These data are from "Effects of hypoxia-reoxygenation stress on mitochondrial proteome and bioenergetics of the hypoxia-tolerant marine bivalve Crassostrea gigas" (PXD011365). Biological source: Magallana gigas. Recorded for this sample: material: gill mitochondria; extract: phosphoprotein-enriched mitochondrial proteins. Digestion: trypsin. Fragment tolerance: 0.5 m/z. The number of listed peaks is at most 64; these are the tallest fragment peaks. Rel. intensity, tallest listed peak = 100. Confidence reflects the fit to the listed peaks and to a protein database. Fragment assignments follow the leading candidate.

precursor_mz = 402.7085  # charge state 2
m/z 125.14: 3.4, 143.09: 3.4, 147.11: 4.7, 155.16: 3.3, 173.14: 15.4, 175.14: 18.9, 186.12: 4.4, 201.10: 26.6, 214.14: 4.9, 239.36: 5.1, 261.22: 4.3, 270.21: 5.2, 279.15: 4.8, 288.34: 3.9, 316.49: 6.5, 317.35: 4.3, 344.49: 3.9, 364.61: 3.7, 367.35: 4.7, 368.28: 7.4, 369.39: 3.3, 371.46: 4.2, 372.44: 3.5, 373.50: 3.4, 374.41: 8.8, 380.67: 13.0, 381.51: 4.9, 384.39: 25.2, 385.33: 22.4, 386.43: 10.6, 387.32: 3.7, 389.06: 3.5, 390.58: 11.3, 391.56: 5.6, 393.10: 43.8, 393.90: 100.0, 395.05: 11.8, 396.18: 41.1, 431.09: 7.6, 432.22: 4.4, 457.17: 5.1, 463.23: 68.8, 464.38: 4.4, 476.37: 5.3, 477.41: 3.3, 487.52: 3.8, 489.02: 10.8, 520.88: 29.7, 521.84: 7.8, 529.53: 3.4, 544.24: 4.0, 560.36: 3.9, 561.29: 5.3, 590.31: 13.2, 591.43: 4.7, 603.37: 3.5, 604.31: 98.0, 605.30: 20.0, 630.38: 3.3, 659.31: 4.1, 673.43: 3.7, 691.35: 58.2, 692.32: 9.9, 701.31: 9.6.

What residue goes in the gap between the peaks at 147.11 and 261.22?
Subtraction gives 114.11, which matches the residue mass of asparagine (N) (114.04).

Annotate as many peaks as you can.
y1 +K 147.11
y2 +N 261.22
y3 +I 374.41
y4 +D 489.02
y5 +D 604.31
y6 +S 691.35
b2 +LS 201.10
b4 +DD 431.09
b5 +I 544.24
a2 173.14
precursor-H2O++ 393.90
y5 iso1 605.30
y6 iso1 692.32

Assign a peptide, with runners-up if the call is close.
LSDDINK, probability 0.99

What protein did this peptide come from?
Multidrug resistance protein 1 (A0A8W8MIK6), residues 257 to 263 (other genes whose proteins hold it: 2).

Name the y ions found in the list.
y1, y2, y3, y4, y5 and y6.

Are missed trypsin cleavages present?
The peptide contains none.